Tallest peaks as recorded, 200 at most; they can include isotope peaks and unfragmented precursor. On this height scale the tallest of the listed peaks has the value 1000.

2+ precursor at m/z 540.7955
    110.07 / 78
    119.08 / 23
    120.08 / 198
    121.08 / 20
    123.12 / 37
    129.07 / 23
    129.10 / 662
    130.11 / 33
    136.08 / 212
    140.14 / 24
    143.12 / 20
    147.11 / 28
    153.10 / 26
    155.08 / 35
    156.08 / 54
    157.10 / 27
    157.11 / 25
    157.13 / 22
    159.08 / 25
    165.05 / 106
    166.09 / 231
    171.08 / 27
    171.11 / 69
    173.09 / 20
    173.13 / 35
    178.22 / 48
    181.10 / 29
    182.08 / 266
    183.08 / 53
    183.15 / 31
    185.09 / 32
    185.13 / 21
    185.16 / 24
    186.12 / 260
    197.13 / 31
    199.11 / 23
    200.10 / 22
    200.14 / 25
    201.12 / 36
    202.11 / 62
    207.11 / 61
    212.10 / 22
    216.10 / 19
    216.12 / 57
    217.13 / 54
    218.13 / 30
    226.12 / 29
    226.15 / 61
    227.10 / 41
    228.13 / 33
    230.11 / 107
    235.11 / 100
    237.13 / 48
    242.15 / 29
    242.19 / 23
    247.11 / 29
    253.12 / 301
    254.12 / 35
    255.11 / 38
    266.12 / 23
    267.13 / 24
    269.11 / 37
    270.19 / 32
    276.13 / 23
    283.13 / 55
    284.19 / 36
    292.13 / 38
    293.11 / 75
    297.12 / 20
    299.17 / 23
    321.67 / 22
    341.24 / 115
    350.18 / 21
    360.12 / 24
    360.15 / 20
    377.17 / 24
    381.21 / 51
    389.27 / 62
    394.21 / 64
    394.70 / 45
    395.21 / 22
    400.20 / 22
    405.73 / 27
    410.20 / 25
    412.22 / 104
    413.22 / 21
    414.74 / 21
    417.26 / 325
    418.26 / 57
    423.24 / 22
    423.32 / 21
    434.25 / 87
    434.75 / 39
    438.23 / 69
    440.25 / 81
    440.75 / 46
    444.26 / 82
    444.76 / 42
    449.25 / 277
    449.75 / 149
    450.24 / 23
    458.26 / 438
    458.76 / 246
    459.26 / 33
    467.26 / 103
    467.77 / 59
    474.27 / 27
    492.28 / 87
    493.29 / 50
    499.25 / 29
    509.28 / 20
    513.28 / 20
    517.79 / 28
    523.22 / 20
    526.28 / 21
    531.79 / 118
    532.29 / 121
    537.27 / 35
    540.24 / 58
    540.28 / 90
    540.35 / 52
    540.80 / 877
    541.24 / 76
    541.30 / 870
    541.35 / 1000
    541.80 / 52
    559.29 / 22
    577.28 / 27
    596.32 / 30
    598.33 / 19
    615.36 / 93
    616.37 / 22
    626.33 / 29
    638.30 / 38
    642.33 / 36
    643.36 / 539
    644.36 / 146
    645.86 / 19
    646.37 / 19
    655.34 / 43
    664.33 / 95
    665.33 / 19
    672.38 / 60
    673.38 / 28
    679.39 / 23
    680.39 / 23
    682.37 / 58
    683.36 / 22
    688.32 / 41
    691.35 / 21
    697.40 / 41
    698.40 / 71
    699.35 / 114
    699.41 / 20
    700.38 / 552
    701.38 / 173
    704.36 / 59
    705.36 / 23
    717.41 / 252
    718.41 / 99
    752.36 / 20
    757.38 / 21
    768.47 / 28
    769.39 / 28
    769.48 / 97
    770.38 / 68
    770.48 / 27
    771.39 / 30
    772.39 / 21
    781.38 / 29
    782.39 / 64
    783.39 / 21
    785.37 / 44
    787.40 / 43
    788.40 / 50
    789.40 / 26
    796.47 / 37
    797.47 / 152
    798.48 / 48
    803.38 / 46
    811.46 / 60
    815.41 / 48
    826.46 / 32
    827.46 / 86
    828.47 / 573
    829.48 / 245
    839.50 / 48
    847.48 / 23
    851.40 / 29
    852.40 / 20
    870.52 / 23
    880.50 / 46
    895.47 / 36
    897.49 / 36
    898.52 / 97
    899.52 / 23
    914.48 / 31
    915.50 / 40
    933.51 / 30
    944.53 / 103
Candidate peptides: {"RIFPEGKSF": "very strong, 99%"}
Modified residues: none | Calculated monoisotopic mass: 1079.5764 Da | Precursor mass error: +0.1 ppm | Matched intensity: 48% | From protein: Prolyl hydroxylase EGLN3 (EGLN3, Q9H6Z9) | Protein positions: 166-174 | Protein's organism: Homo sapiens | Observed mass: 1079.576 Da
Matched peaks:
- immonium F, 120.08
- immonium F+i, 121.08
- y1, 166.09
- internal GK, 186.12
- internal PE-CO, 199.11
- internal PE, 227.10
- y2-H2O, 235.11
- y2, 253.12
- y2+i, 254.12
- b2, 270.19
- y3, 381.21
- a3, 389.27
- b7-H2O^2, 405.73
- internal PEGK, 412.22
- internal PEGK+i, 413.22
- b7^2, 414.74
- b3, 417.26
- b3+i, 418.26
- y4, 438.23
- b8-H2O^2, 449.25
- b8-H2O^2+i, 449.75
- b8^2, 458.26
- b8^2+i, 458.76
- b8^2+2i, 459.26
- internal PEGKS, 499.25
- parent-H2O^2, 531.79
- parent-H2O^2+i, 532.29
- parent^2, 540.80
- parent^2+i, 541.30
- parent^2+2i, 541.80
- a5, 615.36
- a5+i, 616.37
- b5-NH3, 626.33
- b5, 643.36
- b5+i, 644.36
- y6, 664.33
- y6+i, 665.33
- a6, 672.38
- a6+i, 673.38
- b6-H2O, 682.37
- b6-NH3, 683.36
- b6, 700.38
- b6+i, 701.38
- b7, 828.47
- b7+i, 829.48
- b8-H2O, 897.49
- b8, 915.50

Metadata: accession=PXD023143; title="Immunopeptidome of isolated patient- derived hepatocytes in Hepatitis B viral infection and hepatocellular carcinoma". Species of origin: Homo sapiens. Experimental condition: extract: HLA-I bound peptides (immunoprecipitation). A protease was not used on the sample before the peptides were measured. The fragmentation method was HCD, and the measurements were made on Orbitrap Fusion Lumos.